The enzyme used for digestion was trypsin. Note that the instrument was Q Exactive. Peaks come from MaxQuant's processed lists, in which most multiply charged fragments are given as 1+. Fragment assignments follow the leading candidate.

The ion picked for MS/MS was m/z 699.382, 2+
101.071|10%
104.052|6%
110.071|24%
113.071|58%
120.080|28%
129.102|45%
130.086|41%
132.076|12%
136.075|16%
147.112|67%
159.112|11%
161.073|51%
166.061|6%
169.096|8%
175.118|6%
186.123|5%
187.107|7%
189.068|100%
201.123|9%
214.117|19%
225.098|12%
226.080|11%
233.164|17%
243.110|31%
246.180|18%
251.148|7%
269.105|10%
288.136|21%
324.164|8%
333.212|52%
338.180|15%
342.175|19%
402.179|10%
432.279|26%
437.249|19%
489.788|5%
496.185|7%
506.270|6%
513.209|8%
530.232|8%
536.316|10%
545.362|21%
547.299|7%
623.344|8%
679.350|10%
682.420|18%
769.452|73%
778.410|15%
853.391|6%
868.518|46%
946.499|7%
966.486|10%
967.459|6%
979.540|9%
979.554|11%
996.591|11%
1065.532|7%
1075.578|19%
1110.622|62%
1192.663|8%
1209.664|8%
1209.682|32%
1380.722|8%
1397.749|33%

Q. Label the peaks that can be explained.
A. [(101.071, "imm Q"), (104.052, "imm M"), (110.071, "imm H"), (129.102, "y1-H2O"), (130.086, "y1-NH3"), (147.112, "y1"), (159.112, "int(VS-CO)"), (161.073, "a2"), (169.096, "int(VS-H2O)"), (186.123, "int(VN-CO)"), (187.107, "int(VS)"), (189.068, "b2"), (214.117, "int(VN)"), (225.098, "int(SH)"), (246.180, "y2"), (251.148, "int(HL)"), (288.136, "b3"), (324.164, "int(VSH)"), (333.212, "y3"), (338.180, "int(SHL)"), (342.175, "int(VNQ)"), (402.179, "b4"), (432.279, "y4"), (437.249, "int(VSHL)"), (489.788, "y9-H2O++"), (513.209, "b5-NH3"), (530.232, "b5"), (545.362, "y5"), (547.299, "y10-NH3++"), (682.420, "y6"), (769.452, "y7"), (853.391, "b8"), (868.518, "y8"), (966.486, "b9"), (979.554, "y9-NH3"), (1110.622, "y10"), (1192.663, "y11-NH3"), (1209.682, "y11"), (1397.749, "p")]

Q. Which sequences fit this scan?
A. GMVNQVSHLVSVK
Assignment confidence: 99%
Lower-ranked matches: none close

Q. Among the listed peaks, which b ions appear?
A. b2, b3, b4, b5, b8 and b9.

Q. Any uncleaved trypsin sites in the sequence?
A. It has none.

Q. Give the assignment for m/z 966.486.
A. m/z 966.486 is assigned as b9, that is, the first 9 residues (GMVNQVSHL), charge 1+.

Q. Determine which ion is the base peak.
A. The peak at m/z 189.068 comes from b2, that is, the first 2 residues (GM), charge 1+.